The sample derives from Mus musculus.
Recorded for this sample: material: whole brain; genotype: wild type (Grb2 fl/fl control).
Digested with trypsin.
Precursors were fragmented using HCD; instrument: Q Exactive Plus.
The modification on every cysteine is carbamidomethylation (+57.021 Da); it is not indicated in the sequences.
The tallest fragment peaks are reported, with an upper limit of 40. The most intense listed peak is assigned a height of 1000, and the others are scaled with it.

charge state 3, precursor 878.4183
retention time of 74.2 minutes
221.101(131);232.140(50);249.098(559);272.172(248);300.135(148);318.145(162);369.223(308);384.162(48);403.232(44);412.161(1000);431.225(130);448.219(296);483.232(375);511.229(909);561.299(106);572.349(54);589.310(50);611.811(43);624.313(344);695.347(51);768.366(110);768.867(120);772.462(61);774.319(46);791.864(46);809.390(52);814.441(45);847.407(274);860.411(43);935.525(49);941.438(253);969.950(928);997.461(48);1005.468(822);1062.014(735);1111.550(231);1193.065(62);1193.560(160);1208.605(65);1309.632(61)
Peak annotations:
ion	m/z
y2	272.172
y11^2	611.811
y14^2	768.366
y16^2	847.407
y18^2	941.438
y19^2	969.950
y21^2	1062.014
y22^2	1111.550
y23^2	1193.065
b2	249.098
b3	412.161
b4	511.229
b5	624.313
b6	695.347
b8	809.390
b10	997.461
b19^2	1005.468
a2	221.101
a3	384.162
a4	483.232
y14^2 M+1	768.867
y23^2 M+1	1193.560
Best candidate: (pyro)-QHYVLAGGMGTPSEEEPSRPSPAPR
Certainty: very high
Alternatives: n/a
Calculated monoisotopic mass: 2632.2340 Da
Mass error: -0.4 ppm
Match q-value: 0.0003
Source protein: Huntingtin-interacting protein 1-related protein (Hip1r, Q9JKY5)
Observed mass: 2632.233 Da
Residues whose order the peaks leave open: Q1-H2, P12-E14, E15-R19, P20-A23, P24-R25